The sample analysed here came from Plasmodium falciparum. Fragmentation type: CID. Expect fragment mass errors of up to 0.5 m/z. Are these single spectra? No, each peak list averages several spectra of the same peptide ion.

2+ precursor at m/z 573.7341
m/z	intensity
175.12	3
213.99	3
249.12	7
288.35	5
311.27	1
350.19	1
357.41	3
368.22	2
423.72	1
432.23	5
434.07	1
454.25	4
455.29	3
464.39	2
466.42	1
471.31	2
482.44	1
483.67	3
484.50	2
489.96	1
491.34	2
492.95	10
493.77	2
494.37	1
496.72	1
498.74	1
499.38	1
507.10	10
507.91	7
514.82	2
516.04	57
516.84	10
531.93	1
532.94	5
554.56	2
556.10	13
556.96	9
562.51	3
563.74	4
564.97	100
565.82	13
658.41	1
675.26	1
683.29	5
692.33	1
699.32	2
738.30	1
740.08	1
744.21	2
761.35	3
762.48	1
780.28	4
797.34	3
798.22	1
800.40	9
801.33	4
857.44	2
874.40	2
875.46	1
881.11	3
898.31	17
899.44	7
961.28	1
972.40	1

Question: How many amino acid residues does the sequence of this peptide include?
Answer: Residues: 9.

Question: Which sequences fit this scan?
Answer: TM[+15.9949]TNNNS[+79.9663]LR (almost certain)

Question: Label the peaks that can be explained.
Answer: 175.12 -> y(1); 288.35 -> y(2); 683.29 -> y(5); 797.34 -> y(6); 898.31 -> y(7); 249.12 -> b(2); 471.31 -> y(4)-H3PO4; 699.32 -> y(6)-H3PO4; 780.28 -> y(6)-NH3; 800.40 -> y(7)-H3PO4; 761.35 -> b(7)-H3PO4; 874.40 -> b(8)-H3PO4; 564.97 -> prec-H2O^2; 762.48 -> b(7)-H3PO4 isotope; 798.22 -> y(6) isotope; 801.33 -> y(7)-H3PO4 isotope; 875.46 -> b(8)-H3PO4 isotope; 899.44 -> y(7) isotope

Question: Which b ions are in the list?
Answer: b2.

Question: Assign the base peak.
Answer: The signal at m/z 564.97 is annotated prec-H2O^2: the whole peptide after loss of water.

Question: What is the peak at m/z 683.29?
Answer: m/z 683.29 represents y(5), namely the last 5 residues (NNSLR), charge 1+.